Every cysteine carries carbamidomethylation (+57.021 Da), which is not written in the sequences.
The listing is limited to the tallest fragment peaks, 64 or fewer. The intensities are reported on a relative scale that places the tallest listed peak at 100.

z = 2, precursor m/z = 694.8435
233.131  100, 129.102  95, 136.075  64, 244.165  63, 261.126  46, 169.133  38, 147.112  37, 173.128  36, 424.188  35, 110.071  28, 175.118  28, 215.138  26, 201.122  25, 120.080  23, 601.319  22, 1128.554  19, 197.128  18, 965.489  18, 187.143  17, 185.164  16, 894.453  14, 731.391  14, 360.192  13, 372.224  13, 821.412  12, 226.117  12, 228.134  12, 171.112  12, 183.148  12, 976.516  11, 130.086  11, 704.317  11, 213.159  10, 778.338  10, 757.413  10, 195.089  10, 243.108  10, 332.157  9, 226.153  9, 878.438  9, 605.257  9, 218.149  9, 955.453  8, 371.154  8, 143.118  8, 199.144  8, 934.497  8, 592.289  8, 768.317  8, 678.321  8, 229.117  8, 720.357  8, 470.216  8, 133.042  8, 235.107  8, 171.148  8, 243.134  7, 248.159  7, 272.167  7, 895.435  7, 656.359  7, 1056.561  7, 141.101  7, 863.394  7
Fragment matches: 147.112: y1, 244.165: y2, 731.391: y7, 894.453: y8, 965.489: y9, 1128.554: y10, 261.126: b2, 424.188: b3, 129.102: y1-H2O, 130.086: y1-NH3, 226.153: y2-H2O, 197.128: b2-CH4SO, 360.192: b3-CH4SO, 233.131: a2, 136.075: imm Y
Leading candidate: M[Oxidation]LYAYSEATVPK
Probability correct: 99%
Modified residues: oxidation on M1
Molecular formula: C63H97N13O20S
Calculated monoisotopic mass: 1387.6694 Da
Mass error: +2.2 ppm
Bonds covered: 6 of 11
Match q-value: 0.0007

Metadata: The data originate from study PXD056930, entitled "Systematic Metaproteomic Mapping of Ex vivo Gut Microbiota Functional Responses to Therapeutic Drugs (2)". The enzyme used for digestion was trypsin. How were the spectra acquired? On Orbitrap Exploris 480, using HCD.